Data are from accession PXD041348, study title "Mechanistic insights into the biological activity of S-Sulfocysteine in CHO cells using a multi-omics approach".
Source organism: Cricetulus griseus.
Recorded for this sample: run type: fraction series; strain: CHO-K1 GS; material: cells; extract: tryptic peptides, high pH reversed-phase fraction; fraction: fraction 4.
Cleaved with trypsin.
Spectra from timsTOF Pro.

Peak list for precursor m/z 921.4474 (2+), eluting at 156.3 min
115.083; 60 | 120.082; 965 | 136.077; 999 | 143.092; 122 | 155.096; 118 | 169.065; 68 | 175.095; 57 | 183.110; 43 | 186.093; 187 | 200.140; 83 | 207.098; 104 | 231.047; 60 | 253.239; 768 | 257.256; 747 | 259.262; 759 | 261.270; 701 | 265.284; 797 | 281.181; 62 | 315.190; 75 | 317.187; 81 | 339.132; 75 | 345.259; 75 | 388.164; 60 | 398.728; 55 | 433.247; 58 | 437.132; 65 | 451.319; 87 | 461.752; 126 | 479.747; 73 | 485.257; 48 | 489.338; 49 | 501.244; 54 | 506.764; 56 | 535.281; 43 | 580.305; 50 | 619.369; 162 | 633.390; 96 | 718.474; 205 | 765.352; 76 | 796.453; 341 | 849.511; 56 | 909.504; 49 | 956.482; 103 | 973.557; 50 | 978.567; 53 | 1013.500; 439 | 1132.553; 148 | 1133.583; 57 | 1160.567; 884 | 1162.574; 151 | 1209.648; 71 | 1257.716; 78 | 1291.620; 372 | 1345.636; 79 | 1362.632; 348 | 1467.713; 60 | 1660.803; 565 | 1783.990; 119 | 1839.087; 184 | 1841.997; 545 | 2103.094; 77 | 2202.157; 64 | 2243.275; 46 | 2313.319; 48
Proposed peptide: [TMTpro]-ALSGYC[Carbamidomethyl]GFMAANLY 99%
Theoretical neutral mass: 1840.8813 Da | Error: -0.6 ppm | Order not shown by the fragments: A1-L2, S3-G4, A11-L13
Annotation:
ion	m/z
b2	489.338
b4	633.390
b5	796.453
b6	956.482
b7	1013.500
b8	1160.567
b9	1291.620
b10	1362.632
b13	1660.803
internal-MAAN	388.164
imm(F)	120.082
imm(Y)	136.077